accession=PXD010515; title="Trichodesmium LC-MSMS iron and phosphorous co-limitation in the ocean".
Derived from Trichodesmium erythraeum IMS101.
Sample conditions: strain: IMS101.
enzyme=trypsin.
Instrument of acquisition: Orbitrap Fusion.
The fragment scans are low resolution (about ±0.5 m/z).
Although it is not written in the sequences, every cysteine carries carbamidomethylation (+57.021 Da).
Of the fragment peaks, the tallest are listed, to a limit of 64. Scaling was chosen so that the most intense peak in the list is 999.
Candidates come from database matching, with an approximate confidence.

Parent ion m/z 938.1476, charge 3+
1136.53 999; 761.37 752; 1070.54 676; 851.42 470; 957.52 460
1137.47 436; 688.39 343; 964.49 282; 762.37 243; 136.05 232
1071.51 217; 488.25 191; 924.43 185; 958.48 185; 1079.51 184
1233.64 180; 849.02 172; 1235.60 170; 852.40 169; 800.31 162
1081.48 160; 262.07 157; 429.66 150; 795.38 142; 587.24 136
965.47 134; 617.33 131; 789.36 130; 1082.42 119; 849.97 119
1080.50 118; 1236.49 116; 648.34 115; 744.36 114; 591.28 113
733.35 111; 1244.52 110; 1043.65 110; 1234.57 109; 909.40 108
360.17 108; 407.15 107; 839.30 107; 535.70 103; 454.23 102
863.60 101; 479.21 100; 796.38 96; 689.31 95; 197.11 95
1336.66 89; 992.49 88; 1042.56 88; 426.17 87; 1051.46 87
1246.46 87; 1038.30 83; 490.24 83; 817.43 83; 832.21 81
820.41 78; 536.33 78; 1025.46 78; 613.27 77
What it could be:
- HGLPENLPVIYAGDTVGDLYTVQNAR 99%
Chemical formula: C125H194N34O40; Theoretical neutral mass: 2811.4192 Da; Error: +0.6 ppm; Matched intensity: 72%; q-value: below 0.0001; Source protein: HAD superfamily (Subfamily IA) hydrolase, TIGR01548 (Tery_3452, Q10YY0); Protein positions: 180-205; Species: Trichodesmium erythraeum
Marked peaks:
m/z 136.05: Imm-Y
m/z 360.17: y3
m/z 426.17: y7(2+)
m/z 429.66: b8(2+)
m/z 479.21: b9(2+)
m/z 488.25: y4
m/z 535.70: b10(2+)
m/z 587.24: y5
m/z 617.33: b11(2+)
m/z 648.34: b6
m/z 688.39: y6
m/z 689.31: y6+i
m/z 733.35: a7
m/z 744.36: b7-NH3
m/z 761.37: b7
m/z 762.37: b7+i
m/z 789.36: b15(2+)
m/z 851.42: y7
m/z 852.40: y7+i
m/z 957.52: b9
m/z 958.48: b9+i
m/z 964.49: y8
m/z 965.47: y8+i
m/z 1042.56: a10
m/z 1070.54: b10
m/z 1071.51: b10+i
m/z 1079.51: y9
m/z 1080.50: y9+i
m/z 1136.53: y10
m/z 1137.47: y10+i
m/z 1233.64: b11
m/z 1234.57: b11+i
m/z 1235.60: y11
m/z 1236.49: y11+i
m/z 1336.66: y12